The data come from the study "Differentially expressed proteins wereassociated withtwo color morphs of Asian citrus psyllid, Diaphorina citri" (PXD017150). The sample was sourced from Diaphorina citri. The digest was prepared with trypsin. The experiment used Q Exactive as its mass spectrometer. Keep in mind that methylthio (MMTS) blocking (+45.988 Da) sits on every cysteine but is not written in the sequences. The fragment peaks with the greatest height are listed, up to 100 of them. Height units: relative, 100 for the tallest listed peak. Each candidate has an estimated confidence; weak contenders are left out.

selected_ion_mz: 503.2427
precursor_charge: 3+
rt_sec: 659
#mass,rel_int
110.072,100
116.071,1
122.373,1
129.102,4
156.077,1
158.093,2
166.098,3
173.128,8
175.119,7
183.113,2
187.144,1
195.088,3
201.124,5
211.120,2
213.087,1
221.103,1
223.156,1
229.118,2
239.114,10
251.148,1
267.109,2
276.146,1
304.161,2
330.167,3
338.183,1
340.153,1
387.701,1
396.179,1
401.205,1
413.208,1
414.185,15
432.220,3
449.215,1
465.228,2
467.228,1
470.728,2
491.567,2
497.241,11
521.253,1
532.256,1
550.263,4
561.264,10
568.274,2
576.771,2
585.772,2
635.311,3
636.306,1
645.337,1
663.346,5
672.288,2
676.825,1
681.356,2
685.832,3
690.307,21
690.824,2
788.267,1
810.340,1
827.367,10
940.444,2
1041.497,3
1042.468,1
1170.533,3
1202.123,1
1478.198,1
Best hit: HTVETLHEEQER [firm]
Theoretical neutral mass: 1506.7063 Da; Explained intensity: 88%; Bonds covered: 11 of 11; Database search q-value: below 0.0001; Source protein: Paramyosin, long form (LOC103508718, A0A3Q0IRX6); Residues: 1164-1175; Protein's organism: Diaphorina citri
Fragment assignments: {"110.072": "imm(H)", "690.307": "y5+", "414.185": "y6++", "497.241": "precursor-H2O+++", "827.367": "y6+", "239.114": "b2+", "561.264": "y4+", "173.128": "internal TV-CO", "175.119": "y1+", "201.124": "internal TV", "663.346": "b6-H2O+", "550.263": "b5-H2O+", "685.832": "y11++", "432.220": "y3+", "635.311": "y10++", "1041.497": "y8+", "330.167": "internal TVE", "1170.533": "y9+", "470.728": "y7++", "940.444": "y7+", "183.113": "internal TV-H2O", "681.356": "b6+", "585.772": "y9++", "465.228": "b8-H2O++", "672.288": "y5-H2O+", "229.118": "internal VE", "304.161": "y2+", "576.771": "y9-H2O++", "568.274": "b5+", "158.093": "y1-NH3+", "267.109": "internal HE", "211.120": "a2+", "521.253": "y8++", "221.103": "b2-H2O+", "676.825": "y11-H2O++", "223.156": "internal LH-CO", "810.340": "y6-NH3+", "251.148": "internal LH", "449.215": "b4-H2O+", "467.228": "b4+", "338.183": "b3+"}